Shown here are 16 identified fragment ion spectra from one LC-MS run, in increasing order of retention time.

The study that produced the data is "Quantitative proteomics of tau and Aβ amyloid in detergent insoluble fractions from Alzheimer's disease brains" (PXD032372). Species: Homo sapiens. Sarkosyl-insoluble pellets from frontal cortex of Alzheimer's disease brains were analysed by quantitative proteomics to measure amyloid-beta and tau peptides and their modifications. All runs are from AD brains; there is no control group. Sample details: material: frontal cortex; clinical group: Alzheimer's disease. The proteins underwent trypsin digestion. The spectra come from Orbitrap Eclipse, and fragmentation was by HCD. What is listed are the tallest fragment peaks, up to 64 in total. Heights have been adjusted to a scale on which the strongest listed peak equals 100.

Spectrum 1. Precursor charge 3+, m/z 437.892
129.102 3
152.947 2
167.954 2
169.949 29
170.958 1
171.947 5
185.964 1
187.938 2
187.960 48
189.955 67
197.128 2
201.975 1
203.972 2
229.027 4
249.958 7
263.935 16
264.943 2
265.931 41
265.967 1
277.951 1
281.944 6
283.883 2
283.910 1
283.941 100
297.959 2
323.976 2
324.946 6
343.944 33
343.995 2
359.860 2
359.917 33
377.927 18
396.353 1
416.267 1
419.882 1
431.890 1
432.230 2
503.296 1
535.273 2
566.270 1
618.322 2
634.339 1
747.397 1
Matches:
#1 ELGHEKDSLQR [0.90]
Modifications: none
Identified fragments: 416.267 = y3, 431.890 = prec-H2O+++, 503.296 = y4, 535.273 = y9++, 618.322 = y5

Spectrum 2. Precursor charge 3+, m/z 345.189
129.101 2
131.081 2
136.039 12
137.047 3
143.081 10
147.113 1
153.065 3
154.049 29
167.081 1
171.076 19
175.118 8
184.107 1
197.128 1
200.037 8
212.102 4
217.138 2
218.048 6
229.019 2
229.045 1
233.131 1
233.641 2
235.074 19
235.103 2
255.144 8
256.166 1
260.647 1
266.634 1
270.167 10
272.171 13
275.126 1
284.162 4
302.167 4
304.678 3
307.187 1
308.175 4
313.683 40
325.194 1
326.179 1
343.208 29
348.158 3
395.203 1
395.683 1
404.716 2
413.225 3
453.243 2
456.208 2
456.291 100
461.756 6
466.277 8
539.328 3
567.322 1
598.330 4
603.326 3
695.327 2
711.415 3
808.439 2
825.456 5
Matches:
#1 KPLYHYGR [0.90]
Modifications: none
Identified fragments: 175.118 = y1, 266.634 = y4++, 395.203 = y3, 404.716 = y6++, 453.243 = y7++, 695.327 = y5

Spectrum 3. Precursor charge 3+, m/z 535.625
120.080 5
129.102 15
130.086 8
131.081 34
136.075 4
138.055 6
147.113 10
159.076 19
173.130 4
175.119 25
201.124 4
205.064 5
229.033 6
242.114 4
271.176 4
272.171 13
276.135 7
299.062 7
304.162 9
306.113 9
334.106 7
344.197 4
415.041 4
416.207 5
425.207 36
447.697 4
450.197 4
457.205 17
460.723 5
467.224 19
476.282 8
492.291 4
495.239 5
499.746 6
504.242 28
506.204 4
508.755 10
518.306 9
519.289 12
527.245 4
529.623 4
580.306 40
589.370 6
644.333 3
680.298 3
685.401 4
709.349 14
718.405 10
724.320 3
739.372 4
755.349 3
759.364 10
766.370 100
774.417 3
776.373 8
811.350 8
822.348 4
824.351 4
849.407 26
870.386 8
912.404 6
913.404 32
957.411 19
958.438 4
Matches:
#1 REIGTSDKEILTSR [0.90]
Modifications: none
Identified fragments: 175.119 = y1, 476.282 = y4, 499.746 = b9-H2O++, 508.755 = b9++, 529.623 = prec-H2O+++, 589.370 = y5, 644.333 = b6, 718.405 = y6, 759.364 = b7
Apparently also in the isolation window: SAM(+15.99)GELYER/2 at m/z 536.24, with 159.076 = b2, 304.162 = y2, 306.113 = b3, 467.224 = y3, 580.306 = y4, 709.349 = y5, 766.370 = y6, 913.404 = y7

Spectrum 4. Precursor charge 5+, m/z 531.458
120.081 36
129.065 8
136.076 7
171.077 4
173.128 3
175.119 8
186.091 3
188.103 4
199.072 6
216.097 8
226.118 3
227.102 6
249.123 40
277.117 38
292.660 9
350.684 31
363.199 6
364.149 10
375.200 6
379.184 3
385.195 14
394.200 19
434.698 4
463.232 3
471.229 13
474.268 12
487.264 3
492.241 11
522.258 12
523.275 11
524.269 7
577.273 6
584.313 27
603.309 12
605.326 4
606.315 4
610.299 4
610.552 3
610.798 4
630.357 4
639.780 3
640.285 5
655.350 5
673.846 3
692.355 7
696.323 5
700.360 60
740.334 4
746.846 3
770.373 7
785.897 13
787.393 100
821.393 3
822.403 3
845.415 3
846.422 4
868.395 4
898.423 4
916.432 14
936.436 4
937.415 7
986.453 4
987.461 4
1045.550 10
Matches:
#1 TNPEVHNYQPQYHPNIHPSQPR [0.90]
Modifications: none
Identified fragments: 136.076 = imm Y, 175.119 = y1, 188.103 = a2, 199.072 = b2-NH3, 216.097 = b2, 292.660 = y5++, 487.264 = y4, 523.275 = y9++, 524.269 = y13+++, 584.313 = y5, 785.897 = y13++, 937.415 = b8-H2O, 1045.550 = y9
Apparently also in the isolation window: RADQLADESLESTR/3 at m/z 530.93, with 363.199 = y3, 471.229 = b4, 492.241 = y4, 605.326 = y5, 655.350 = b6, 692.355 = y6, 770.373 = b7, 821.393 = y7, 986.453 = b9

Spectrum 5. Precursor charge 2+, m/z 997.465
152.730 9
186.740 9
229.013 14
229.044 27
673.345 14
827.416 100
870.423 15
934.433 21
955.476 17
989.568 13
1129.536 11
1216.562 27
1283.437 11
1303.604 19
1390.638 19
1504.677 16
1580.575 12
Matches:
#1 SLSTTNSSSSSGAPGPC(+57.02)GLAR [0.90]
Modifications: carbamidomethylation on C17
Identified fragments: 673.345 = y6, 827.416 = y8, 955.476 = y10, 1129.536 = y12, 1216.562 = y13, 1303.604 = y14, 1390.638 = y15, 1504.677 = y16

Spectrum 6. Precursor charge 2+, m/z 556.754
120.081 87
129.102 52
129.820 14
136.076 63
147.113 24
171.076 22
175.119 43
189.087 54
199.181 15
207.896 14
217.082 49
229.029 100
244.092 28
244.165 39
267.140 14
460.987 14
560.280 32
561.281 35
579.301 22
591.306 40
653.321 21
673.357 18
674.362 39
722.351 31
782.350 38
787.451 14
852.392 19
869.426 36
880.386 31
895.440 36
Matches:
#1 NEFMSVTER [0.99]
Modifications: none
Identified fragments: 120.081 = imm F, 175.119 = y1, 244.092 = b2, 591.306 = y5, 722.351 = y6, 852.392 = y7-NH3, 869.426 = y7

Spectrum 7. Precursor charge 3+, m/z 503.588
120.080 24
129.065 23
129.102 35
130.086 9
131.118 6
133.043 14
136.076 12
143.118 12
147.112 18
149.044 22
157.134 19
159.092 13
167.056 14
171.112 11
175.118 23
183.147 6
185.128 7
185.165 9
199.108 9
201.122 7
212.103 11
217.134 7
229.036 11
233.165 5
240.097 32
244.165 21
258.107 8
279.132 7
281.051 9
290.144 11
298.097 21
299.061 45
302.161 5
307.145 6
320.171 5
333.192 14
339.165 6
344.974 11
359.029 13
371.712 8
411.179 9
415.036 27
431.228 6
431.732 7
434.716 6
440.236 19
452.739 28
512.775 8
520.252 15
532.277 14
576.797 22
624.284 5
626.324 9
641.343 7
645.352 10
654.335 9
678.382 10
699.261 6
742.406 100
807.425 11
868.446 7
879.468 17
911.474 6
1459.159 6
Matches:
#1 EQVLC(+57.02)HPLLEDR [0.99]
Modifications: carbamidomethylation on C5
Identified fragments: 133.043 = imm C(cam), 175.118 = y1, 240.097 = b2-H2O, 258.107 = b2, 290.144 = y2, 339.165 = b3-H2O, 371.712 = y6++, 411.179 = int. LC(+57.02)H, 431.228 = y7-H2O++, 431.732 = y7-NH3++, 440.236 = y7++, 520.252 = y8++, 532.277 = y4, 576.797 = y9++, 626.324 = y10++, 645.352 = y5, 742.406 = y6, 879.468 = y7

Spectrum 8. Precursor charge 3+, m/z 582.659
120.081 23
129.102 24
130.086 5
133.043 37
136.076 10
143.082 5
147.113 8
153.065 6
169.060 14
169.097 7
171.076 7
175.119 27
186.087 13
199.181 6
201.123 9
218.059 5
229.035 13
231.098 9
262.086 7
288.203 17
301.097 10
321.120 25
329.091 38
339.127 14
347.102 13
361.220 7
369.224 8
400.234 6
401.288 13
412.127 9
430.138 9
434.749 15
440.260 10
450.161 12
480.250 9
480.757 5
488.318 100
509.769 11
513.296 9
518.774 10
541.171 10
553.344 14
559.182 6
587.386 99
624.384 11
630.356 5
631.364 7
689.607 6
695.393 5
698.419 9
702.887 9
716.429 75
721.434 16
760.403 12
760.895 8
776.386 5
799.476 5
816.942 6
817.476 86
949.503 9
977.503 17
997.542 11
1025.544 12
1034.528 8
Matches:
#1 LLDSRPAGSGAPALAPPR [0.90]
Modifications: none
Identified fragments: 175.119 = y1, 199.181 = a2, 361.220 = y7++, 369.224 = y3, 440.260 = y4, 553.344 = y5, 624.384 = y6, 702.887 = y15++, 721.434 = y7, 760.403 = y16++, 816.942 = y17++, 997.542 = a11, 1025.544 = b11
Apparently also in the isolation window: EGC(+57.02)TEVSLLR/2 at m/z 582.29, with 288.203 = y2, 347.102 = b3, 401.288 = y3, 488.318 = y4, 587.386 = y5, 716.429 = y6, 817.476 = y7, 977.503 = y8, 1034.528 = y9

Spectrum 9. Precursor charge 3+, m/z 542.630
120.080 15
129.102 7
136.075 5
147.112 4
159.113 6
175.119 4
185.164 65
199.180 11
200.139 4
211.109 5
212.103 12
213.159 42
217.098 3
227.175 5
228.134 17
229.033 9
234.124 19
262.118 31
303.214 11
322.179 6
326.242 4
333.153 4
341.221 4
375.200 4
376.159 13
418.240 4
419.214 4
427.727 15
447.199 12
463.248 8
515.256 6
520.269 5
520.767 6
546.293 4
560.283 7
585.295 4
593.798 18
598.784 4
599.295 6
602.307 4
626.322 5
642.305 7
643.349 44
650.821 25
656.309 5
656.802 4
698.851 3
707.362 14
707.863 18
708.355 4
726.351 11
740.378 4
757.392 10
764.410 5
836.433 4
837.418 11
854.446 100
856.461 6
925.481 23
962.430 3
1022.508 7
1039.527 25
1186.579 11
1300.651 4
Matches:
#1 VLINFNAPNPQDRK [0.99]
Modifications: none
Identified fragments: 120.080 = imm F, 129.102 = y1-H2O, 147.112 = y1, 185.164 = a2, 199.180 = int. LI-CO, 200.139 = int. IN-CO, 212.103 = int. PN, 213.159 = b2, 227.175 = int. LI, 228.134 = int. IN, 234.124 = int. NF-CO, 262.118 = int. NF, 303.214 = y2, 322.179 = y5++, 326.242 = b3, 333.153 = int. FNA, 375.200 = int. INF, 376.159 = int. NFN, 418.240 = y3, 419.214 = y7-NH3++, 427.727 = y7++, 447.199 = int. NFNA, 463.248 = y8++, 520.269 = y9++, 520.767 = y9++ 13C, 546.293 = y4, 593.798 = y10++, 626.322 = y5-NH3, 642.305 = y11-NH3++, 643.349 = y5, 650.821 = y11++, 698.851 = y12-NH3++, 707.362 = y12++, 707.863 = y12++ 13C, 757.392 = y6, 836.433 = y7-H2O, 837.418 = y7-NH3, 854.446 = y7, 925.481 = y8, 1022.508 = y9-NH3, 1039.527 = y9

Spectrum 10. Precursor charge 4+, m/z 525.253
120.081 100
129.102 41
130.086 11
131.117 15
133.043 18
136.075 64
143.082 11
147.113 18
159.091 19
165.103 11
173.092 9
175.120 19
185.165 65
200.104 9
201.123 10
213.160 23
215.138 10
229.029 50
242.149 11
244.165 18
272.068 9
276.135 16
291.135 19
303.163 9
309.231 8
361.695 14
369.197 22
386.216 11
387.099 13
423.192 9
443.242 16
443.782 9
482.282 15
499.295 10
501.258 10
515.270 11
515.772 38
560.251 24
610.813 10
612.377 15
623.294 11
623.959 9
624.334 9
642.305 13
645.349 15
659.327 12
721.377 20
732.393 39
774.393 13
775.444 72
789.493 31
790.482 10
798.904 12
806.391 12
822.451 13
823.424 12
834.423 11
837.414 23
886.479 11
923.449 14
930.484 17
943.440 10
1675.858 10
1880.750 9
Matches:
#1 VIEC(+57.02)DVVKDYAFVHM(+15.99)EK [0.99]
Modifications: carbamidomethylation on C4 and oxidation on M15
Identified fragments: 120.081 = imm F, 129.102 = y1-H2O, 130.086 = y1-NH3, 133.043 = imm C(cam), 136.075 = imm Y, 147.113 = y1, 185.165 = a2, 213.160 = b2, 423.192 = y3, 560.251 = y4, 642.305 = y10++, 659.327 = y5, 798.904 = y13++, 806.391 = y6, 943.440 = y15++

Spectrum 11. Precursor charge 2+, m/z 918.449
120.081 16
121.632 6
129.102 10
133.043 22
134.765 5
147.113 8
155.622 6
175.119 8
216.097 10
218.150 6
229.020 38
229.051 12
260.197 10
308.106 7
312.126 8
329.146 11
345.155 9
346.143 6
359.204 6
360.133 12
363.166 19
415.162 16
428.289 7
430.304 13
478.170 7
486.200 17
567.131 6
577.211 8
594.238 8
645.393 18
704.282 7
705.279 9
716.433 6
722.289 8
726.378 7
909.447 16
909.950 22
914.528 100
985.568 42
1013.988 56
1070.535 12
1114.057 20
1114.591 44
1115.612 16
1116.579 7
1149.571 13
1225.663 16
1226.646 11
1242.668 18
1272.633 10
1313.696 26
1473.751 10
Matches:
#1 QSFC(+57.02)AQEAPTASQGLLK [0.99]
Modifications: carbamidomethylation on C4
Identified fragments: 120.081 = imm F, 129.102 = y1-H2O, 133.043 = imm C(cam), 147.113 = y1, 216.097 = b2, 260.197 = y2, 308.106 = int. FC(+57.02), 329.146 = int. AQE, 345.155 = b3-H2O, 346.143 = b3-NH3, 360.133 = int. C(+57.02)AQ, 363.166 = b3, 430.304 = y4, 577.211 = b5-NH3, 594.238 = b5, 645.393 = y6, 704.282 = b6-H2O, 705.279 = b6-NH3, 716.433 = y7, 722.289 = b6, 909.447 = prec-H2O++, 909.950 = prec-NH3++, 914.528 = y9, 985.568 = y10, 1114.591 = y11, 1225.663 = y12-NH3, 1242.668 = y12, 1313.696 = y13, 1473.751 = y14

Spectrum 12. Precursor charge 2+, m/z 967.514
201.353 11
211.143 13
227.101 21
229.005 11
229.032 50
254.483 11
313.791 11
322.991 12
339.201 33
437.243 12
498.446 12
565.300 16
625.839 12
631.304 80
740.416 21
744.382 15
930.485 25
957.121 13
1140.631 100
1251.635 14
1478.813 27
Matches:
#1 SAAPEPIQPISVIPGSGGEK [0.90]
Modifications: none
Identified fragments: 211.143 = int. PI, 227.101 = int. PE, 339.201 = int. PIQ, 625.839 = y13-H2O++, 631.304 = y7, 744.382 = y8, 930.485 = y10, 1140.631 = y12, 1251.635 = y13-NH3, 1478.813 = y15

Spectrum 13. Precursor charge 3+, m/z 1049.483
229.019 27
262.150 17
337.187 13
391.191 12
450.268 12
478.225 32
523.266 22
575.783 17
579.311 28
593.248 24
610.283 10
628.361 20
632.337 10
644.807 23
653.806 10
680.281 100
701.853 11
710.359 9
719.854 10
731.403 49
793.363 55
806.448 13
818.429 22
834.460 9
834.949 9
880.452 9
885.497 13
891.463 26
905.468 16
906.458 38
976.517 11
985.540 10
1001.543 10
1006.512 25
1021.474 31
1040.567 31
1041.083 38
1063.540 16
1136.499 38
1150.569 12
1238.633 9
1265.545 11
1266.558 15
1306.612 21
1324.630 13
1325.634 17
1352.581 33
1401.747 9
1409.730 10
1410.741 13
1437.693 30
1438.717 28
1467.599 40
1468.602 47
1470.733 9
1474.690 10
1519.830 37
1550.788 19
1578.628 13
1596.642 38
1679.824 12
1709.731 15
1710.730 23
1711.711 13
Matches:
#1 RLSTSSVSSTGSSSLLEDSEDDLLSDSESR [0.99]
Modifications: none
Identified fragments: 262.150 = y2, 391.191 = y3, 478.225 = y4, 523.266 = b11-H2O++, 575.783 = b12++, 593.248 = y5, 632.337 = b6, 653.806 = b14-H2O++, 680.281 = y6, 710.359 = b15-H2O++, 731.403 = b7, 793.363 = y7, 818.429 = b8, 905.468 = b9, 906.458 = y8, 1006.512 = b10, 1021.474 = y9, 1063.540 = b11, 1136.499 = y10, 1150.569 = b12, 1265.545 = y11, 1266.558 = y11 13C, 1306.612 = b14-H2O, 1324.630 = b14, 1325.634 = b14 13C, 1352.581 = y12, 1437.693 = b15, 1467.599 = y13, 1468.602 = y13 13C, 1550.788 = b16, 1578.628 = y14-H2O, 1596.642 = y14, 1679.824 = b17, 1709.731 = y15, 1710.730 = y15 13C

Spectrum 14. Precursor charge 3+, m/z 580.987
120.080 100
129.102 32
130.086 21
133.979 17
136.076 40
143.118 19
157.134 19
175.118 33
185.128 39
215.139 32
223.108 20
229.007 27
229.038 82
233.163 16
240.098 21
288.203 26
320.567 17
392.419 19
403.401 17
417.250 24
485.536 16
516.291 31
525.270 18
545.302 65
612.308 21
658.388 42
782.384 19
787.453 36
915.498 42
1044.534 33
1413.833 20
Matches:
#1 EKVNLLEQELQELR [0.99]
Modifications: none
Identified fragments: 175.118 = y1, 288.203 = y2, 417.250 = y3, 545.302 = y4, 658.388 = y5, 915.498 = y7, 1044.534 = y8

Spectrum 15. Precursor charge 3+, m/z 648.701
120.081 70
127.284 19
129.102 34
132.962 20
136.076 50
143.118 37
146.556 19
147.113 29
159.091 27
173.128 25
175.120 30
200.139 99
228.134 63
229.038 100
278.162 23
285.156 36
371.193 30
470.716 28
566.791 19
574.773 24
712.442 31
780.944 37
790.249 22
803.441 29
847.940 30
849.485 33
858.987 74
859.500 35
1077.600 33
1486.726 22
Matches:
#1 NLGVIQELVEHGANPLLK [0.90]
Modifications: none
Identified fragments: 129.102 = y1-H2O, 147.113 = y1, 200.139 = a2, 228.134 = b2, 285.156 = b3, 371.193 = int. IQE, 712.442 = y7, 780.944 = y14++, 849.485 = y8, 858.987 = y16++, 1077.600 = y10

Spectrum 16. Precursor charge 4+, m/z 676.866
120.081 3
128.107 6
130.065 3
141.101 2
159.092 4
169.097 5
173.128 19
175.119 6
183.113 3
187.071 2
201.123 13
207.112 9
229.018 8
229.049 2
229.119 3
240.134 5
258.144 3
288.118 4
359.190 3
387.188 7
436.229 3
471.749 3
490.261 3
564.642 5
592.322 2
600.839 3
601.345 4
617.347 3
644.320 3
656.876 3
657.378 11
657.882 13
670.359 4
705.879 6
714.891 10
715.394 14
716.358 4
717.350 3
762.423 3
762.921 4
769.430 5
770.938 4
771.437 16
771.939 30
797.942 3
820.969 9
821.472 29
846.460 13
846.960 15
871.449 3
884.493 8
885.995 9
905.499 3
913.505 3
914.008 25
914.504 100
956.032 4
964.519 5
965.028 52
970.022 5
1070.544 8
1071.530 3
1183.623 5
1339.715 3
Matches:
#1 LSSLQDVQAAPALAGVLWDHLSEKR [0.99]
Modifications: none
Identified fragments: 159.092 = imm W, 173.128 = a2, 175.119 = y1, 183.113 = b2-H2O, 201.123 = b2, 564.642 = y15+++, 592.322 = y9++, 644.320 = b6, 670.359 = y11++, 705.879 = y12++, 762.423 = y13++, 762.921 = y13++ 13C, 769.430 = y6, 797.942 = y14++, 846.460 = y15++, 846.960 = y15++ 13C, 871.449 = b8, 1070.544 = y8, 1183.623 = y9, 1339.715 = y11
Apparently also in the isolation window: VTGEVLDILTRLPESVER/3 at m/z 676.05, with 258.144 = b3, 387.188 = b4, 490.261 = y4, 716.358 = y6